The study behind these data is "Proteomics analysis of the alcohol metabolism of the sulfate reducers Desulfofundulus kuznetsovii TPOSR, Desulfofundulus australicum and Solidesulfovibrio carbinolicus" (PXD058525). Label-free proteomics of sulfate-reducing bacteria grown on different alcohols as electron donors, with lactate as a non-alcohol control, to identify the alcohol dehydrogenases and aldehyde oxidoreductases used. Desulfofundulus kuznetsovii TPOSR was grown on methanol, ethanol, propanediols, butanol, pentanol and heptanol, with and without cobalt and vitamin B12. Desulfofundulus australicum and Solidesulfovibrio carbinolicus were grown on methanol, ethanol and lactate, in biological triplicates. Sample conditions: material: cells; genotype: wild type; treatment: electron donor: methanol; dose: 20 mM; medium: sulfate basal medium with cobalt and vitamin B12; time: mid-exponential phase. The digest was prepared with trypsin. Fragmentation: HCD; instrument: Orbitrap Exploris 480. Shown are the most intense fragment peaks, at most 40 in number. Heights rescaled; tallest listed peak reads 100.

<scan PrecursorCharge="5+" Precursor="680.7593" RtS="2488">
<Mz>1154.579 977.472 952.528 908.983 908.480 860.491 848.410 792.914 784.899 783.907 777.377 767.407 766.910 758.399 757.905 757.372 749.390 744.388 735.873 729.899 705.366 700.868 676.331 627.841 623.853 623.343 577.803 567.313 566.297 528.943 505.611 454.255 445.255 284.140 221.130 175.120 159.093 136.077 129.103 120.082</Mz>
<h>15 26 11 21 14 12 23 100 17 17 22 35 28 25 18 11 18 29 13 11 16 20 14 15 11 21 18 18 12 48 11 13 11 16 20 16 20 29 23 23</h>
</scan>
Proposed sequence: AKHQTPLLDQLETGPWPSFVSDIKQEAAHR - highly likely, 90%
PTMs: none; Formula: C152H235N43O46; Share of listed intensity explained: 68%; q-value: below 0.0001; From protein: Dissimilatory-type sulfite reductase subunit alpha (dsrA, A0A4P6I528); Protein positions: 2-31; Precursor neutral mass: 3398.760 Da; Stretches of unproven order: A1-T5, P6-L11, E12-G14, P15-W16, F19-V20, S21-D22, I23-E26, A27-H29
Peak annotations:
y1+ 175.120
y4+ 454.255
y8+ 952.528
y10+ 1154.579
y10++ 577.803
y12++ 700.868
y13++ 744.388
y14++ 792.914
y14+++ 528.943
b5+ 566.297
b11++ 623.343
b14++ 766.910
b16++ 908.480
b20+++ 749.390
y13-NH3++ 735.873
y14-H2O++ 783.907
b14-H2O++ 757.905
b14-NH3++ 758.399
int(PW) 284.140
int(PLLDQ) 567.313
immonium F 120.082
immonium W 159.093
b14++ isotope 767.407
b16++ isotope 908.983